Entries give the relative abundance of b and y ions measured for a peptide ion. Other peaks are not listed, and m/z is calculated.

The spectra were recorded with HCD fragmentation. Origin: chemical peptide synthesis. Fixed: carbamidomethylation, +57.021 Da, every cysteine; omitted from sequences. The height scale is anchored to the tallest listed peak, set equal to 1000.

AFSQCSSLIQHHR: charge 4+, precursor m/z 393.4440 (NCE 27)
```
175.119 411 = y1+
219.113 415 = b2+
225.122 95 = y3++
289.151 140 = y4++
306.145 124 = b3+
312.178 393 = y2+
345.693 648 = y5++
402.235 475 = y6++
434.203 121 = b4+
445.751 1000 = y7++
449.237 545 = y3+
489.267 753 = y8++
569.283 297 = y9++
577.295 713 = y4+
594.234 79 = b5+
690.379 455 = y5+
803.464 42 = y6+
```

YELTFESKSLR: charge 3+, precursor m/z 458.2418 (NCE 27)
```
175.119 88 = y1+
293.113 421 = b2+
295.685 69 = y5++
375.235 70 = y3+
433.740 209 = y7++
484.264 404 = y8++
503.330 22 = y4+
540.806 1000 = y9++
590.362 96 = y5+
605.327 402 = y10++
719.405 93 = y6+
866.473 89 = y7+
967.521 55 = y8+
```

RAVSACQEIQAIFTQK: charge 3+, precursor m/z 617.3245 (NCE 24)
```
147.113 125 = y1+
275.171 79 = y2+
323.160 151 = b6++
327.214 114 = b3+
376.219 327 = y3+
387.190 137 = b7++
414.246 49 = b4+
418.237 110 = y7++
451.711 815 = b8++
474.779 109 = y8++
485.283 282 = b5+
508.253 247 = b9++
523.287 526 = y4+
572.282 204 = b10++
603.330 35 = y10++
607.801 668 = b11++
636.372 456 = y5+
645.314 358 = b6+
664.343 90 = b12++
707.409 692 = y6+
773.372 246 = b7+
811.914 27 = y14++
835.467 1000 = y7+
902.415 895 = b8+
948.551 337 = y8+
1015.499 177 = b9+
1077.594 162 = y9+
1205.652 51 = y10+
1214.595 52 = b11+
1327.679 29 = b12+
```

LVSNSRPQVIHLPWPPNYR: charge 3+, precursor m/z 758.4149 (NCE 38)
```
175.119 395 = y1+
213.160 117 = b2+
323.669 65 = y5++
491.277 61 = b9++
549.278 122 = y4+
616.349 54 = b11++
646.331 677 = y5+
657.368 37 = b6+
832.410 199 = y6+
882.479 185 = b8+
929.463 1000 = y7+
981.548 284 = b9+
1031.042 59 = y17++
1042.547 120 = y8+
1094.632 507 = b10+
1179.606 44 = y9+
1231.691 97 = b11+
```

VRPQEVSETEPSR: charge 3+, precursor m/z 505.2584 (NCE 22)
```
175.119 31 = y1+
180.106 71 = y3++
256.177 145 = b2+
262.151 8 = y2+
295.151 110 = y5++
305.669 292 = b5++
355.203 466 = b6++
359.204 973 = y3+
359.672 47 = y6++
398.719 336 = b7++
403.188 178 = y7++
452.722 39 = y8++
463.241 195 = b8++
481.288 71 = b4+
488.246 373 = y4+
513.764 231 = b9++
578.286 140 = b10++
589.294 892 = y5+
610.331 850 = b5+
629.799 110 = y11++
709.399 532 = b6+
718.337 332 = y6+
796.431 176 = b7+
805.369 1000 = y7+
904.437 43 = y8+
925.474 171 = b8+
1026.521 44 = b9+
1155.564 29 = b10+
```

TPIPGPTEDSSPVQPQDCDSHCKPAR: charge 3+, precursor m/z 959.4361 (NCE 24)
```
199.108 188 = b2+
312.192 475 = b3+
343.209 159 = y3+
409.245 41 = b4+
428.216 98 = y7++
466.266 55 = b5+
471.304 47 = y4+
565.745 151 = y9++
631.334 57 = y5+
735.814 586 = y12++
799.844 47 = y13++
855.425 68 = y7+
897.904 108 = y15++
908.436 52 = b9+
941.420 92 = y16++
984.936 100 = y17++
1042.450 76 = y18++
1082.500 121 = b11+
1203.502 43 = b22++
1206.021 94 = y21++
1234.532 101 = y22++
1278.621 84 = b13+
1283.058 1000 = y23++
1339.600 71 = y24++
1406.680 84 = b14+
1470.621 241 = y12+
```

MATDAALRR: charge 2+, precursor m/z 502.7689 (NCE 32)
```
175.119 359 = y1+
203.085 219 = b2+
258.174 15 = y4++
293.693 1000 = y5++
304.133 46 = b3+
331.220 21 = y2+
351.206 55 = y6++
401.730 195 = y7++
419.159 40 = b4+
437.249 167 = y8++
444.304 24 = y3+
490.197 18 = b5+
515.341 42 = y4+
561.234 16 = b6+
586.378 72 = y5+
674.318 8 = b7+
701.405 52 = y6+
802.453 92 = y7+
830.419 113 = b8+
873.490 38 = y8+
```

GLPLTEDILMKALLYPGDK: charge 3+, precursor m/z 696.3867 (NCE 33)
```
147.113 168 = y1+
171.113 165 = b2+
262.140 58 = y2+
268.166 114 = b3+
416.214 1000 = y4+
568.313 75 = y10++
579.277 371 = y5+
611.340 117 = b6+
681.397 140 = y12++
692.361 222 = y6+
738.910 72 = y13++
803.431 171 = y14++
805.445 221 = y7+
853.955 743 = y15++
876.483 379 = y8+
910.497 380 = y16++
959.024 297 = y17++
1004.578 111 = y9+
1135.618 147 = y10+
1248.702 110 = y11+
```

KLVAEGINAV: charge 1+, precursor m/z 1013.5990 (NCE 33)
```
303.166 208 = y3+
341.255 488 = b3+
412.292 674 = b4+
541.334 783 = b5+
598.356 513 = b6+
711.440 1000 = b7+
825.483 598 = b8+
896.520 443 = b9+
```

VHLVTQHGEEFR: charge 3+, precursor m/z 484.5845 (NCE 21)
```
175.119 6 = y1+
237.135 384 = b2+
322.187 69 = y2+
350.219 91 = b3+
387.680 66 = y6++
408.230 73 = b7++
436.741 22 = b8++
449.287 21 = b4+
451.230 15 = y3+
501.262 13 = b9++
502.233 104 = y8++
550.335 11 = b5+
551.767 241 = y9++
565.783 68 = b10++
580.273 17 = y4+
608.309 1000 = y10++
637.294 111 = y5+
639.317 4 = b11++
676.839 33 = y11++
678.393 28 = b6+
774.353 34 = y6+
902.411 5 = y7+
1003.459 12 = y8+
```

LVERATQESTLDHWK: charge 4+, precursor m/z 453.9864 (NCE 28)
```
147.113 349 = y1+
213.160 289 = b2+
235.629 55 = y3++
333.192 243 = y2+
349.685 115 = y5++
400.208 268 = y6++
443.725 188 = y7++
464.248 69 = b8++
470.251 259 = y3+
491.248 59 = y12+++
508.246 90 = y8++
534.262 1000 = y13+++
567.285 958 = y14+++
569.341 53 = b5+
572.275 111 = y9++
585.278 526 = y4+
670.388 74 = b6+
698.362 445 = y5+
799.410 346 = y6+
800.889 58 = y13++
886.442 408 = y7+
1015.484 94 = y8+
```

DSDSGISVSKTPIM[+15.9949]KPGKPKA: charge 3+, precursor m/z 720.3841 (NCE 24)
```
203.066 84 = b2+
315.203 85 = y3+
318.093 87 = b3+
405.125 93 = b4+
436.755 34 = y8++
462.147 176 = b5+
541.823 128 = y10++
575.231 223 = b6+
592.347 55 = y11++
597.372 227 = y6+
699.911 287 = y13++
725.467 36 = y7+
749.445 189 = y14++
792.961 1000 = y15++
849.503 92 = y16++
872.502 71 = y8+
878.013 224 = y17++
921.529 154 = y18++
979.043 72 = y19++
```